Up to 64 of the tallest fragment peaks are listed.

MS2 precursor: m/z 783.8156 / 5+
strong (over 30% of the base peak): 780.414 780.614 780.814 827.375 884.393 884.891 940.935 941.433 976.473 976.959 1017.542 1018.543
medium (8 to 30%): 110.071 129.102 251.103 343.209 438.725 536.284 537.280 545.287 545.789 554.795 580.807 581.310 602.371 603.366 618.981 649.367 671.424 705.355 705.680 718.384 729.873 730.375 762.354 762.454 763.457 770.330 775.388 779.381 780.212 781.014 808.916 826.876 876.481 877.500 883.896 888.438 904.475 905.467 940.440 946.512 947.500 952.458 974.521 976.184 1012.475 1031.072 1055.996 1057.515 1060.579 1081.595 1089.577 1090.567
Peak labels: imm. H at 110.071, b9++ at 438.725, b18+++ at 618.981, y6 at 671.424, y13++ at 775.388, parent-H2O^5 at 780.212, parent-NH3^5 at 780.414, parent-NH3^5 isotope at 780.614, parent-NH3^5 2nd isotope at 780.814, parent-NH3^5 3rd isotope at 781.014, b16++ at 808.916, y17++ at 974.521, y26+++ at 976.184, y18++ at 1031.072, y19++ at 1081.595
Interpretation: GGSRPHANVLKDNGNVHTLTAILDFDRMVDGKPTLR
Confidence in the match: 60%

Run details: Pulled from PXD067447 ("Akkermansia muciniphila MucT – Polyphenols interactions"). Sample: Akkermansia muciniphila ATCC BAA-835. Sample details: strain: MucT (ATCC BAA-835); material: cells; medium: basal medium; treatment: vehicle control; time: 21 h. Digest: trypsin. Spectra from Orbitrap Exploris 480, fragmentation method HCD.